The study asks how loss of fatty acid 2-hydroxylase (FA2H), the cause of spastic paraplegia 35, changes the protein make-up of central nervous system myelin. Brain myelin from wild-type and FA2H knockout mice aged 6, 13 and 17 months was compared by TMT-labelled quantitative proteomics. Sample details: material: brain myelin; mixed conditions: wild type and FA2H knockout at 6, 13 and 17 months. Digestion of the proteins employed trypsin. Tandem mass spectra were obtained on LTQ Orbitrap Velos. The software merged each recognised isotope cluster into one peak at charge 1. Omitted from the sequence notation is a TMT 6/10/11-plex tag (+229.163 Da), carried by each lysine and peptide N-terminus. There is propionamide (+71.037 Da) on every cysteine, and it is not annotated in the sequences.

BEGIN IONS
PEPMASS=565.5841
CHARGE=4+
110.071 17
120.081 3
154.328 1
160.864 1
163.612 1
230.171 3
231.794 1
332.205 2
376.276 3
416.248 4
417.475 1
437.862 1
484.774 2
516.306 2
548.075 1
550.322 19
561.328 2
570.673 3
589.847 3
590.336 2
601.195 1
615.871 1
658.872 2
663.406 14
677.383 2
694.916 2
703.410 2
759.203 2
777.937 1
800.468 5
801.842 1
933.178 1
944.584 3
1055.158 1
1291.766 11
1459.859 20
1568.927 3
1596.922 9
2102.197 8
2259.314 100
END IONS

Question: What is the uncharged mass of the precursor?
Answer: 2258.307 Da, the result of (m/z minus 1.00728) times 4.

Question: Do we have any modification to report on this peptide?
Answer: The answer is no.

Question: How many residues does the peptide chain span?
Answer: Length: 13 residues.

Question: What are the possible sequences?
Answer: EKLDSFLPAHLCK, 0.99

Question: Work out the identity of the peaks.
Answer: y(1) = 376.276; y(2) = 550.322; y(3) = 663.406; y(3)++ = 332.205; y(4) = 800.468; b(4) = 944.584; b(5)++ = 516.306; b(6)++ = 589.847; b(7) = 1291.766; b(8)++ = 694.916; b(9) = 1459.859; b(10) = 1596.922; b(11)+++ = 570.673; a(10) = 1568.927; p-NH3++++ = 561.328; p = 2259.314; imm. H = 110.071; imm. F = 120.081; whole tag = 230.171

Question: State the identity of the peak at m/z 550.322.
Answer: m/z 550.322 is identified as y(2), representing the last 2 residues (CK), charge 1+.

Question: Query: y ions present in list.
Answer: y1, y2, y3 and y4.

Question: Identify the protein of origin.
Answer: FERM domain-containing protein 8 (Frmd8, Q3UFK8), residues 195 to 207.

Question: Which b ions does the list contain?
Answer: b4, b5, b6, b7, b8, b9, b10 and b11.